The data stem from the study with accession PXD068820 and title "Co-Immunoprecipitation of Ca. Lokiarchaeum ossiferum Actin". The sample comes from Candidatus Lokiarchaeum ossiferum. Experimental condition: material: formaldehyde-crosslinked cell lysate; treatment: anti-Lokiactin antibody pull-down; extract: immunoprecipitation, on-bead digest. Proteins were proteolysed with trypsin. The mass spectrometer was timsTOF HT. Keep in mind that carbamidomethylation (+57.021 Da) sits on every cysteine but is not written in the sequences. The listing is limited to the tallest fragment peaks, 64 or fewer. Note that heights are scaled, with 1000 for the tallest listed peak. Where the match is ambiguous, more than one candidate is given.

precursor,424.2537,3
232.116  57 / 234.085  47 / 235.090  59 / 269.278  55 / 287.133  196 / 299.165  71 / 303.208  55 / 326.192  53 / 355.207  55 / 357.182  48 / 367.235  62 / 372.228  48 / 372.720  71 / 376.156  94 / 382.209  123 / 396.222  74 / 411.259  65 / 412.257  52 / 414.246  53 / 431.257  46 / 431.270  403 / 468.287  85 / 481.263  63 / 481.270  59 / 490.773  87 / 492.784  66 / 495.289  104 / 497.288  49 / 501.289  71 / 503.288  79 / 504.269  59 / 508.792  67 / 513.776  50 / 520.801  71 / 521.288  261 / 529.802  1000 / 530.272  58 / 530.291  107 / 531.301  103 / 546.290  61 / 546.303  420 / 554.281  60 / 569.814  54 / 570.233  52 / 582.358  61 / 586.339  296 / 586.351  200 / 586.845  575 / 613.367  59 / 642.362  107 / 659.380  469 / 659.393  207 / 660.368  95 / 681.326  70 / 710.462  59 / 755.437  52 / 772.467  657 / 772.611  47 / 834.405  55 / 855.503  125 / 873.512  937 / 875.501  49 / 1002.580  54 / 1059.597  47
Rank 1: VLGQTLLDQKR
Probability: 0.99
Alternative assignments: none found
PTMs: none
Formula: C55H99N17O17
Theoretical neutral mass: 1269.7405 Da
Error: -1.0 ppm
Share of listed intensity explained: 58%
Bond coverage: 9 of 10
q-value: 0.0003
Protein: Chromosome partition protein Smc (NEF87_004941, A0ABY6HYP9)
Organism: Candidatus Lokiarchaeum
Observed mass: 1269.739 Da
Annotated peaks:
y2 303.21
y3 431.27
y4 546.30
y5 659.38
y6 772.47
y7 873.51
y8^2 501.29
y9^2 529.80
y10^2 586.34
y3-17 414.25
y5-17 642.36
y6-17 755.44
y7-18 855.50
y8-17^2 492.78
y9-18^2 520.80
y9-17^2 521.29
b5-18 481.27
GQT internal 287.13